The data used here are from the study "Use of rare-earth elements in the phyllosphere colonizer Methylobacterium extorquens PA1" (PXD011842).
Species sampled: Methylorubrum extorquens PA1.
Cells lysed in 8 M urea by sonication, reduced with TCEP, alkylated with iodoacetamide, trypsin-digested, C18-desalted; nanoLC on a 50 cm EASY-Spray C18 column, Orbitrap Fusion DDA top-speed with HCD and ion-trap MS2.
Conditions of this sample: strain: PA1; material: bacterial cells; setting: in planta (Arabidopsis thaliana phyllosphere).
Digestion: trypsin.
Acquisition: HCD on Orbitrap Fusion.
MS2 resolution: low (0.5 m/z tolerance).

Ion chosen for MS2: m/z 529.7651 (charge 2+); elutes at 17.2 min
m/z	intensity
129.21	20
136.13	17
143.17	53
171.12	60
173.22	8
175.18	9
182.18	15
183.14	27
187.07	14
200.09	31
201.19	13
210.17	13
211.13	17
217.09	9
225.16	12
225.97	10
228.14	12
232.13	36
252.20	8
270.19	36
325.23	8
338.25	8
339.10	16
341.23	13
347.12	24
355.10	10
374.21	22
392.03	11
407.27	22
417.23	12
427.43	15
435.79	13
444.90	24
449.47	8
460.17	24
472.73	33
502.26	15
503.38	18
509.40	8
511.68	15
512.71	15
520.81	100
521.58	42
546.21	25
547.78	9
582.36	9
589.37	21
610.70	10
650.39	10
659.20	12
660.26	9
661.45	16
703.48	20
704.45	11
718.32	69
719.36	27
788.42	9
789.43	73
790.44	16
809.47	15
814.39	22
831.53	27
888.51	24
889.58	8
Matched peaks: 175.18 y1, 232.13 y2, 347.12 y3, 460.17 y4, 589.37 y5, 703.48 y6, 831.53 y7, 228.14 b2, 814.39 y7-NH3, 210.17 b2-H2O, 211.13 b2-NH3, 338.25 b3-H2O, 339.10 b3-NH3, 582.36 b5-NH3, 809.47 b7-H2O, 200.09 a2, 520.81 parent-H2O(2+), 704.45 y6+i
Interpretation: QVQNEIDGR (99%)
Modifications: none; Elemental formula: C42H71N15O17; Monoisotopic mass: 1057.5152 Da; Matched intensity: 31%; Backbone bonds with an ion: 7 of 8; Observed mass: 1057.516 Da; Stretches of unproven order: Q1-V2